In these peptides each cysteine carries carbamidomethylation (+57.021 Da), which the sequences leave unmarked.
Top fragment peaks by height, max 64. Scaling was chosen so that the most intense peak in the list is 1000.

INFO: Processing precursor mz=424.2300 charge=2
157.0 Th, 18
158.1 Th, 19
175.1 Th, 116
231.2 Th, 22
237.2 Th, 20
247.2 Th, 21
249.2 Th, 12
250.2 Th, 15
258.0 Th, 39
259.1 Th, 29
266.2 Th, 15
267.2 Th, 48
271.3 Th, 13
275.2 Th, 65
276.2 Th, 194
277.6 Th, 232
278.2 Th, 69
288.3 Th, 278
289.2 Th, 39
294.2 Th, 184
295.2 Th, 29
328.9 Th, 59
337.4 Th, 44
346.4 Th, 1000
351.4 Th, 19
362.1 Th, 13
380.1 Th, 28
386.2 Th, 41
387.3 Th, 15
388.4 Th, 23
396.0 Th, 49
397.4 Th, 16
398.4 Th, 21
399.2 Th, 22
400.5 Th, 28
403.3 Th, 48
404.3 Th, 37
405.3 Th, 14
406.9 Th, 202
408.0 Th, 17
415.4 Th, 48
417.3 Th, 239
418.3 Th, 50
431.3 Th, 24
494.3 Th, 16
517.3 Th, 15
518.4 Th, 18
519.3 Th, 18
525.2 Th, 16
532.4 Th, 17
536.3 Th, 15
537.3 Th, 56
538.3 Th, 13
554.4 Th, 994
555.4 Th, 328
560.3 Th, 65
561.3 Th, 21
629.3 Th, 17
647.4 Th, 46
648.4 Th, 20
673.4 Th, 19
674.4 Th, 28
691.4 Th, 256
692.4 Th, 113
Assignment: GVHHELR
P(correct): 0.99
Precursor mass error: -0.7 ppm | Intensity explained: 76% | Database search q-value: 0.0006 | Residues the ladder does not order: G1-V2
Peak assignments: 175.1 is y(1), 288.3 is y(2), 417.3 is y(3), 554.4 is y(4), 277.6 is y(4)++, 691.4 is y(5), 346.4 is y(5)++, 294.2 is b(3), 431.3 is b(4), 560.3 is b(5), 399.2 is y(3)-H2O, 537.3 is y(4)-NH3, 674.4 is y(5)-NH3, 276.2 is b(3)-H2O, 403.3 is a(4), 418.3 is y(3) 13C, 538.3 is y(4)-NH3 13C, 555.4 is y(4) 13C, 561.3 is b(5) 13C, 692.4 is y(5) 13C

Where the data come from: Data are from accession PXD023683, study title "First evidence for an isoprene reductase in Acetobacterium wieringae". Recorded for this sample: organism: enrichment culture (Acetobacterium wieringae and Comamonas sp.); material: cells; medium: H2/bicarbonate minimal medium; treatment: isoprene; time: 10 days. The protein sample was treated with trypsin for digestion. Instrument = Orbitrap Fusion Lumos; fragmentation = HCD. Fragment tolerance: 0.5 m/z.